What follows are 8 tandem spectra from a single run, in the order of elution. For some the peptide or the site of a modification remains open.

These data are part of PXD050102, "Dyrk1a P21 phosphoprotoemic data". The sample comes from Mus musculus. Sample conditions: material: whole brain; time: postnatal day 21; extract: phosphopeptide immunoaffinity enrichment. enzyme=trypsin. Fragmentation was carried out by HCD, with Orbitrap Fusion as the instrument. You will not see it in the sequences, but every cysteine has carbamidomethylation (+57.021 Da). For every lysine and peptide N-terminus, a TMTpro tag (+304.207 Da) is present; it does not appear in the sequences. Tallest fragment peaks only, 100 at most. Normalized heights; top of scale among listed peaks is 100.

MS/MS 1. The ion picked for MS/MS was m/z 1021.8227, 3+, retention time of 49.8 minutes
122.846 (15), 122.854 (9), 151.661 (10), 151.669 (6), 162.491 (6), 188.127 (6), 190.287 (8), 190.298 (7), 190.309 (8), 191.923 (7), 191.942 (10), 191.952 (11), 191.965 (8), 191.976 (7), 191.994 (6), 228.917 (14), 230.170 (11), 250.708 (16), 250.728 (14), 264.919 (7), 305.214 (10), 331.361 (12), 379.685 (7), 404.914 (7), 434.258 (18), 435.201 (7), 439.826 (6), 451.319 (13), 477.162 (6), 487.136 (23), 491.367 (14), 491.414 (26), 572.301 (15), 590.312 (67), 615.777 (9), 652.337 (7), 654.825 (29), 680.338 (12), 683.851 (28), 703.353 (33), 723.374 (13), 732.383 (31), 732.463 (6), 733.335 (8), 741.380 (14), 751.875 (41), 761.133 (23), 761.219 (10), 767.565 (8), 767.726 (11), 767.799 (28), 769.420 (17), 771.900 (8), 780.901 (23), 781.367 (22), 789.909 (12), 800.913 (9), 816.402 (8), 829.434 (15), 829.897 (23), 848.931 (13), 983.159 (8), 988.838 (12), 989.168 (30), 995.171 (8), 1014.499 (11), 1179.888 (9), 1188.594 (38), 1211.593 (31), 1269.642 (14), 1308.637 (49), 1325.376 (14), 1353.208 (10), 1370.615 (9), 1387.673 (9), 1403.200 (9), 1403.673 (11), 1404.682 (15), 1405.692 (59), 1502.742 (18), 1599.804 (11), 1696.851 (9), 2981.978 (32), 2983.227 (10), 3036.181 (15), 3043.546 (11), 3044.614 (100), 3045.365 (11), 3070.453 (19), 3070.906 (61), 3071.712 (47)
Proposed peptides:
1. ESS(+79.97)PPREEAPPPPPPTEDSCAK, 0.80
2. ES(+79.97)SPPREEAPPPPPPTEDSCAK, 0.10
Protein match: DNA-binding protein SATB2 (Satb2, Q8VI24) | Protein positions: 592-613
Marked peaks, assuming the first: b3-H3PO4 590.312; y10 1405.692; y9 1308.637; y11++ 751.875; y19++ 1188.594; y10++ 703.353; y8 1211.593; b11-H3PO4++ 732.383; p-H3PO4+++ 989.168; y9++ 654.825; b10-H3PO4++ 683.851; b12-H3PO4++ 780.901; b12++ 829.897; b11++ 781.367; b1 434.258; y11 1502.742; y4 769.420; b13-H3PO4++ 829.434; b9-H3PO4 1269.642; y13++ 848.931; y1 451.319; PPREEA internal 680.338; y12 1599.804; tag ion 305.214; y13 1696.851; y10-H2O 1387.673

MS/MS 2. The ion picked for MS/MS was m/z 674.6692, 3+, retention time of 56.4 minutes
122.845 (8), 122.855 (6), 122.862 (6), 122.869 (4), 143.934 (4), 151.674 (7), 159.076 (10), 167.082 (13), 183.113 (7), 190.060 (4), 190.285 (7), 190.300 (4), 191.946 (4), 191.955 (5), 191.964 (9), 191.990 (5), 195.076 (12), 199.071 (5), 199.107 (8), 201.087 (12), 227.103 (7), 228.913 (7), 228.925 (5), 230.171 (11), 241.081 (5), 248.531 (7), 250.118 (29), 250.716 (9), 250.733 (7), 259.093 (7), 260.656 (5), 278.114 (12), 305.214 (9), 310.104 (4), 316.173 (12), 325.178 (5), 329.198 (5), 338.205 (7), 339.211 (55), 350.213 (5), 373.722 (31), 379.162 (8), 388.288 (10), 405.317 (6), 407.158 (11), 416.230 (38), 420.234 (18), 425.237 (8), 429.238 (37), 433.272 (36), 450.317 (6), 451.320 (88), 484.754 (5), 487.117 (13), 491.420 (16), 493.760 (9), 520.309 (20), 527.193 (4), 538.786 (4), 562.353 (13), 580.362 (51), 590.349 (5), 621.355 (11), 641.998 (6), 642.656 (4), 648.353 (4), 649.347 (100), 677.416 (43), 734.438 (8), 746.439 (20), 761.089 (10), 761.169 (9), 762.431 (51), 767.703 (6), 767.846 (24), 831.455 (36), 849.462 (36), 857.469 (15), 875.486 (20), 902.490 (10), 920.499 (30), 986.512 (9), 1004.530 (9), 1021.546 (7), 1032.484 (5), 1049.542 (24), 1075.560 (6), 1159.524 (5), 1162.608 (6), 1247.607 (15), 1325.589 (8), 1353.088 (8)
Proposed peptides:
1. QSELSAEES(+79.97)PEK, 0.99
Intensity explained: 58% | Bonds covered: 10 of 11 | Protein match: Coiled-coil domain-containing protein 93 (Ccdc93, Q7TQK5) | Protein positions: 297-308
Marked peaks: b3 649.347; y1 451.320; y3++ 339.211; b4 762.431; y2 580.362; y3 677.416; b5 849.462; b1 433.272; b5-H2O 831.455; y4-H3PO4++ 373.722; b6 920.499; b7 1049.542; y5-H3PO4 875.486; b2 520.309; y4-H3PO4 746.439; b9-H3PO4 1247.607; y2-H2O 562.353; AE internal 201.087; a3 621.355; b6-H2O 902.490; SA internal 159.076; y6-H3PO4 1004.530; tag ion 305.214; PE-CO internal 199.107; a4 734.438; a7 1021.546; EE internal 259.093; PE internal 227.103; y7-H3PO4 1075.560; EE-H2O internal 241.081

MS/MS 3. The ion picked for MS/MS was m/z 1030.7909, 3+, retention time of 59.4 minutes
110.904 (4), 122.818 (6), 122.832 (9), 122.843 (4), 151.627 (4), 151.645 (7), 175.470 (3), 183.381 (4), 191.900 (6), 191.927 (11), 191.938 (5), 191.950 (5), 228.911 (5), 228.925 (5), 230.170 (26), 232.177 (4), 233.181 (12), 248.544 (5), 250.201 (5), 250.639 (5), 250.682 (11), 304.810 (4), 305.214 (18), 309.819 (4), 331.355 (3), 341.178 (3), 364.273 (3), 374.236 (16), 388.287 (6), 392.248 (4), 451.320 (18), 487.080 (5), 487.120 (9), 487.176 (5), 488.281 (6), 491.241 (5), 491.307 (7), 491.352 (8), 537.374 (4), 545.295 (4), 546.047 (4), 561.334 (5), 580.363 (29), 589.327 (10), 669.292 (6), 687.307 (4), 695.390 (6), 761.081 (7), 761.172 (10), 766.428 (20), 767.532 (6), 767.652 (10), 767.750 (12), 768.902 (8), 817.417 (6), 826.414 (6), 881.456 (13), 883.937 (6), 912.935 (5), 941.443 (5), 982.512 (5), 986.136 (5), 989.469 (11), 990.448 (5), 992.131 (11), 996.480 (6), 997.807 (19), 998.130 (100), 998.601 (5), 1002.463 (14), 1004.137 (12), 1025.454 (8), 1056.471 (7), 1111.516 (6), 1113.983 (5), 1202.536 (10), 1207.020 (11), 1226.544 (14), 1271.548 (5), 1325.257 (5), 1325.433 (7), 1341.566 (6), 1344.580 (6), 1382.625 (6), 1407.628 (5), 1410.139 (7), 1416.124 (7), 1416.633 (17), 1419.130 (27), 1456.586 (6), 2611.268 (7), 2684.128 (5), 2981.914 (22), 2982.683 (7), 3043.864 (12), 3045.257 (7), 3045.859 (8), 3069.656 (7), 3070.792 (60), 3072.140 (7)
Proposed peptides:
1. S(+79.97)NTPMGDKDDDDDDDADEK, 0.75
2. SNT(+79.97)PMGDKDDDDDDDADEK, 0.20
Protein match: E3 ubiquitin-protein ligase UBR4 (Ubr4, A2AN08) | Protein positions: 2719-2737
Marked peaks, assuming the first: p-H3PO4+++ 998.130; y2 580.363; y4 766.428; y1 451.320; tag ion 305.214; y12++ 1002.463; y8 1226.544; y5 881.456; b7-H3PO4 989.469; b17-H3PO4++ 1207.020; y16++ 1202.536; b3-H3PO4 589.327; b9-H3PO4++ 768.902; b14-H3PO4++ 1056.471; y9 1341.566; b11-H3PO4++ 883.937; b10-H3PO4++ 826.414; b5-H3PO4 817.417; y6 996.480; y3 695.390; y7 1111.516; y10 1456.586; b2-H3PO4 488.281; b3-H2O 669.292; b15-H3PO4++ 1113.983; b12-H3PO4++ 941.443; b18-H3PO4++ 1271.548; b3 687.307

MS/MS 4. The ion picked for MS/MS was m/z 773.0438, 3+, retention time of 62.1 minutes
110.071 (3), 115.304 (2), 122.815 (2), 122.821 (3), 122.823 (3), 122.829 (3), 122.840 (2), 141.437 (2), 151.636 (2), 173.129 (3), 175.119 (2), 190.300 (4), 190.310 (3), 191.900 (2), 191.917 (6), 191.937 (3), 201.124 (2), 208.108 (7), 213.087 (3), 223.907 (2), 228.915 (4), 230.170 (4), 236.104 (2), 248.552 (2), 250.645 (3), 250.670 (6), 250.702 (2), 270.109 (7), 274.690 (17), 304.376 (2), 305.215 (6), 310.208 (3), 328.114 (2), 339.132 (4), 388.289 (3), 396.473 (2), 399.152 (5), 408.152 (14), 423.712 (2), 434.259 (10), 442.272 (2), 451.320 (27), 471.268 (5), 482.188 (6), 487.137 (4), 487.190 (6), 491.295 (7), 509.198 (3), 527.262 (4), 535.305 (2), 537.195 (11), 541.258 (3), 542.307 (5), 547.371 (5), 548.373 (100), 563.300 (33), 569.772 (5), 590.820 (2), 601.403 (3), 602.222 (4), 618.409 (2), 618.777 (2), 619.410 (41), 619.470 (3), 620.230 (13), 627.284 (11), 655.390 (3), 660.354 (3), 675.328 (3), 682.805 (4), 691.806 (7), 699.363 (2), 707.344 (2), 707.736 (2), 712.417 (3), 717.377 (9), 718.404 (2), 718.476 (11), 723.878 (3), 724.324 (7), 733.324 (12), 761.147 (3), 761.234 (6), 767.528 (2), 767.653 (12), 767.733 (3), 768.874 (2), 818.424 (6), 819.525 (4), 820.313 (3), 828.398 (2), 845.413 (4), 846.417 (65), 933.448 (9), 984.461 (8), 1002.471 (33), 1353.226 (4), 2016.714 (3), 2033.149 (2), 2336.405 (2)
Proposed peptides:
1. EEPGESS(+79.97)PGDETVAPK, 0.99
Intensity explained: 56% | Bonds covered: 11 of 15 | Protein match: Zinc fingers and homeoboxes protein 1 (Zhx1, P70121) | Protein positions: 642-657
Marked peaks: y2 548.373; b5 846.417; y3 619.410; b2 563.300; b7-H3PO4 1002.471; y1 451.320; y2++ 274.690; y4 718.476; b1 434.259; b4 717.377; b6 933.448; PGD internal 270.109; a5 818.424; tag ion 305.215; PGDE internal 399.152; y5 819.525; TV-CO internal 173.129; b3 660.354; y3++ 310.208; y3-H2O 601.403; TV internal 201.124; a2 535.305; b4-H2O 699.363

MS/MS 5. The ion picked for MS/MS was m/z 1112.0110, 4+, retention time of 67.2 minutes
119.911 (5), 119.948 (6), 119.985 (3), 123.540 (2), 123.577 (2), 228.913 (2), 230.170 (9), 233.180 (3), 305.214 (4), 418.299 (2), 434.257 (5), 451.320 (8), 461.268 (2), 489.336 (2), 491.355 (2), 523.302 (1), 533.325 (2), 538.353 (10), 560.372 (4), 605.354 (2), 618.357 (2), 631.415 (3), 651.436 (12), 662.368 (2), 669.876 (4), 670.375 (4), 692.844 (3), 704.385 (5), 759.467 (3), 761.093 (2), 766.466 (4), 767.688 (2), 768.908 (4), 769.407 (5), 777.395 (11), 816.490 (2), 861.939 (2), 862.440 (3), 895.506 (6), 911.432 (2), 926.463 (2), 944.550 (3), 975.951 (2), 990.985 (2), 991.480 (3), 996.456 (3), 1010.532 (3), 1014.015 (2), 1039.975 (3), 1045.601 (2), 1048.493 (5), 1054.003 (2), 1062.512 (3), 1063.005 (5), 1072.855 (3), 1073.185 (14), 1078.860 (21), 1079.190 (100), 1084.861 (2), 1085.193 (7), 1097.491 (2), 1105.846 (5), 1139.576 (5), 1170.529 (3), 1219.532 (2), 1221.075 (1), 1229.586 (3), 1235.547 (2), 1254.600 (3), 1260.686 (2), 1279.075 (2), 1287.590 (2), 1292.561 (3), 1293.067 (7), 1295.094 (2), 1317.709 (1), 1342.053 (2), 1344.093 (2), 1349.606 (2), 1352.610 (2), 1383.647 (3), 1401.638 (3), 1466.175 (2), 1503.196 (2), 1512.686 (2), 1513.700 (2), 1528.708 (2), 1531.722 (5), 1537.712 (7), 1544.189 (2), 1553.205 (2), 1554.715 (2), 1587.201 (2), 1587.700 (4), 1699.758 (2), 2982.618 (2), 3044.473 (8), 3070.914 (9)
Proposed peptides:
1. LAAAQGQTSQGPTQDGGALETS(+79.97)PHEDEPRGDEPDVASVSR, 0.50
2. LAAAQGQTSQGPTQDGGALET(+79.97)SPHEDEPRGDEPDVASVSR, 0.40
Protein match: Elongation factor-like GTPase 1 (Efl1, Q8C0D5) | Protein positions: 453-492
Marked peaks, assuming the first: tag ion 305.214; b3 560.372; b7 944.550; y13++ 692.844; b4 631.415; y18++ 996.456; b5 759.467; b6 816.490; y25-H3PO4++ 1295.094; y6 618.357; y25++ 1344.093; b1 418.299; b8 1045.601; y30-H3PO4++ 1544.189; b2 489.336; b10 1260.686; y26-H3PO4++ 1352.610; b11 1317.709

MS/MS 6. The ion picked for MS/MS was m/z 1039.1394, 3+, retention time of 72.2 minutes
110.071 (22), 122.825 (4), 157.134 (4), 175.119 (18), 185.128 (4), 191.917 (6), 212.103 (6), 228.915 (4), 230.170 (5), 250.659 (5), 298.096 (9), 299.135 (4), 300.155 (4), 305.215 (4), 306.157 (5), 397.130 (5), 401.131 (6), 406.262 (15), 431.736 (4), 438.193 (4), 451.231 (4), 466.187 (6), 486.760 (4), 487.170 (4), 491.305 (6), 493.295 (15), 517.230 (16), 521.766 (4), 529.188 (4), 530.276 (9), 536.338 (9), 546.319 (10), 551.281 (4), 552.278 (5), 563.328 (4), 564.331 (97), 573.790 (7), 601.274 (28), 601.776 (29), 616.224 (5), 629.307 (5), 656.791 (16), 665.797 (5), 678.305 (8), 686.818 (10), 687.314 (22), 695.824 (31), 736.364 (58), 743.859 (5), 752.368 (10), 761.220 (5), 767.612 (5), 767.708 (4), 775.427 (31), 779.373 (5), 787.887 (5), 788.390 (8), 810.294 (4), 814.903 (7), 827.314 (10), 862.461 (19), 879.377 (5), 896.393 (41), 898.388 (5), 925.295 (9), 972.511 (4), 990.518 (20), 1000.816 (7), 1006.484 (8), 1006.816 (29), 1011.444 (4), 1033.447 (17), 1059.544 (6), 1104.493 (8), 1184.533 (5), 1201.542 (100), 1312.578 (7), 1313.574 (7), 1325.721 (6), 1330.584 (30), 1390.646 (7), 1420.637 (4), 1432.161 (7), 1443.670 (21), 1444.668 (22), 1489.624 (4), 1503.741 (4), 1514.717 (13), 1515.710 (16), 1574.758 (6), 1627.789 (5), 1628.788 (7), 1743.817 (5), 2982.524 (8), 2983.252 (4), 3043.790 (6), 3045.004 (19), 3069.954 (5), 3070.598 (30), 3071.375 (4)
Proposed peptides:
1. TSAPNSQS(+79.97)SEDLAIEPAHCPSTFER, 0.85
2. TSAPNSQSS(+79.97)EDLAIEPAHCPSTFER, 0.15
Intensity explained: 66% | Bonds covered: 18 of 24 | Protein match: von Willebrand factor A domain-containing protein 5B1 (Vwa5b1, A9Z1V5) | Protein positions: 755-779
Marked peaks, assuming the first: y10 1201.542; b3 564.331; y6 736.364; y7 896.393; b5 775.427; y11 1330.584; y10++ M+1 601.776; y10++ 601.274; y12 M+1 1444.668; Imm-H 110.071; y12 1443.670; b7 990.518; b6 862.461; y1 175.119; y8 1033.447; y11-H2O++ 656.791; y8++ 517.230; y13 M+1 1515.710; b2 493.295; b1 406.262; y13 1514.717; b3-H2O 546.319; a3 536.338; HC internal 298.096; y9 1104.493; p-H3PO4+++ 1006.484; b11-H3PO4 1390.646; y11-H2O M+1 1313.574; y11-H2O 1312.578; y14 M+1 1628.788; b8-H3PO4 1059.544; PN internal 212.103; b13-H3PO4 1574.758; PAHC internal 466.187; y14 1627.789; y11++ 665.797; y4 552.278; PAH internal 306.157; LA internal 185.128; y3 451.231; PNS internal 299.135; b7-H2O 972.511; LA-CO internal 157.134; tag ion 305.215; DLA internal 300.155

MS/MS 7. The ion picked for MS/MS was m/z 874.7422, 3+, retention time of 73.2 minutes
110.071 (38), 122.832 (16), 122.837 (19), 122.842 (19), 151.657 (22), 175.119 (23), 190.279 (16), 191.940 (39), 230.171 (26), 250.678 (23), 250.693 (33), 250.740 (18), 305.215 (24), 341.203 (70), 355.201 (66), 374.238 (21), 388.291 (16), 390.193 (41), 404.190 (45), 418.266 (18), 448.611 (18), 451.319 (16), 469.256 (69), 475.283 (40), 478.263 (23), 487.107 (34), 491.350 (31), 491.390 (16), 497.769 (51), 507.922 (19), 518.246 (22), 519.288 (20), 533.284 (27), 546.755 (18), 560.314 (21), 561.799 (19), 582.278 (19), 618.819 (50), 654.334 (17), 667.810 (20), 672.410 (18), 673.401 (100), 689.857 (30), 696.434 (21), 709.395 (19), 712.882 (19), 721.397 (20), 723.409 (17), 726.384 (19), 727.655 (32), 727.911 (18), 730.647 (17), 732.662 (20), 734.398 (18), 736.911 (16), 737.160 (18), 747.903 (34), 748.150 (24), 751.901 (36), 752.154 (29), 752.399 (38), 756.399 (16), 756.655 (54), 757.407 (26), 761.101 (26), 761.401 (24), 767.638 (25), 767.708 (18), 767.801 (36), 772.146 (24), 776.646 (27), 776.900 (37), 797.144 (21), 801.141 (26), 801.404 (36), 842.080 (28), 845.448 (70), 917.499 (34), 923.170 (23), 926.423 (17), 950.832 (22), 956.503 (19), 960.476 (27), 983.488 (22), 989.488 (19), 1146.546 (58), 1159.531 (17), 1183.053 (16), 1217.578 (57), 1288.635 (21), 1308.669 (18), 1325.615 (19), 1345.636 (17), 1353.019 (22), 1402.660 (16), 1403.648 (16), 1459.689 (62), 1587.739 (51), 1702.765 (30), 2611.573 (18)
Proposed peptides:
1. S(+79.97)TPHLDGAGGGAAGEDGDLGLGSAR, 0.95
Intensity explained: 41% | Bonds covered: 15 of 24 | Protein match: Leucine-rich repeat and fibronectin type III domain-containing protein 1 (Lrfn1, Q2WF71) | Protein positions: 726-750
Marked peaks: y7 673.401; y9 845.448; b6-H3PO4++ 469.256; b4-H3PO4++ 355.201; y17 1459.689; y12 1146.546; y13 1217.578; b7-H3PO4++ 497.769; y19 1587.739; b11-H3PO4++ 618.819; b4++ 404.190; b2-H3PO4 475.283; Imm-H 110.071; b13-H3PO4++ 689.857; y20 1702.765; p-H3PO4+++ 842.080; y10 960.476; b8-H3PO4++ 533.284; tag ion 305.215; y1 175.119; b6++ 518.246; y6 560.314; b11++ 667.810; b9-H3PO4++ 561.799; b4-H3PO4 709.395; b8++ 582.278; b7++ 546.755; y15 1345.636; b12-H3PO4++ 654.334; b18-H3PO4++ 926.423; y16 1402.660

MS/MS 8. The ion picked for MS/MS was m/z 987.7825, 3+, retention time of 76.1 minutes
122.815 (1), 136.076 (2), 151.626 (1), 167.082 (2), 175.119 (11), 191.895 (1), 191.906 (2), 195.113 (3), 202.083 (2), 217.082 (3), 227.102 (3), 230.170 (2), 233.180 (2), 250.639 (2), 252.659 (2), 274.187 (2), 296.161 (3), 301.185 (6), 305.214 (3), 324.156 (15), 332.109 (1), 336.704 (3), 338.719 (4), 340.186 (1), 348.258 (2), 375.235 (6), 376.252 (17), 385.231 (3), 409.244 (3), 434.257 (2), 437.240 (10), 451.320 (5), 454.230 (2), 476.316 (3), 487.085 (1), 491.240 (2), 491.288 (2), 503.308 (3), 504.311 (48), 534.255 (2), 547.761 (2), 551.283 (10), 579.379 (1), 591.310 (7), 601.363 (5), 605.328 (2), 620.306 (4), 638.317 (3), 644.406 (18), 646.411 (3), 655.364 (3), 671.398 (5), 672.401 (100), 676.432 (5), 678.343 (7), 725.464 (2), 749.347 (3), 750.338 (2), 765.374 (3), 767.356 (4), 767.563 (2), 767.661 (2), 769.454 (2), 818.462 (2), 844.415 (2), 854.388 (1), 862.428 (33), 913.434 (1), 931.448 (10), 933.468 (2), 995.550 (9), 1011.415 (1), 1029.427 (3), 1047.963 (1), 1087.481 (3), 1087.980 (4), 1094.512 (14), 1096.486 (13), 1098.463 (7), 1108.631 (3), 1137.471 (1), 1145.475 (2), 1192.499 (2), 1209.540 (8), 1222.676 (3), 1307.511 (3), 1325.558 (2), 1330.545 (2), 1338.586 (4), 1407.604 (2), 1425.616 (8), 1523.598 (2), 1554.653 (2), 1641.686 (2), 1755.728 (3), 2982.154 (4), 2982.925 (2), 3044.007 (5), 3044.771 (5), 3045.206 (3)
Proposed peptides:
1. AQPAPPELNSESEDYS(+79.97)PSSSETVR, 0.99
Intensity explained: 76% | Bonds covered: 19 of 23 | Protein match: Serine/threonine-protein kinase DCLK1 (Dclk1, Q9JLM8) | Protein positions: 727-750
Marked peaks: b4 672.401; b2 504.311; y8 862.428; a4 644.406; b1 376.252; PPE internal 324.156; y10-H3PO4 1094.512; y20-H3PO4++ 1096.486; y1 175.119; y9-H3PO4 931.448; PPELN internal 551.283; PPEL internal 437.240; b7 995.550; y11-H3PO4 1209.540; y13-H3PO4 1425.616; y6 678.343; y5 591.310; y3 375.235; b3 601.363; y12-H3PO4 1338.586; PP internal 195.113; y9 1029.427; PE internal 227.102; b8 1108.631; a2 476.316; PPELNS internal 638.317; y7 765.374; SE internal 217.082; y16-H3PO4 1755.728; y11 1307.511; b9 1222.676; tag ion 305.214; y5++ 296.161; NS internal 202.083; y15-H3PO4 1641.686; y14-H3PO4 1554.653; y13 1523.598; y10 1192.499; a1 348.258; y10-H3PO4++ 547.761; y8-H2O 844.415; b5 769.454; y2 274.187; PELN internal 454.230; Imm-Y 136.076; y20++ 1145.475; PAPPEL internal 605.328; SED internal 332.109; PEL internal 340.186; y19-H3PO4++ 1047.963; y9-H2O 1011.415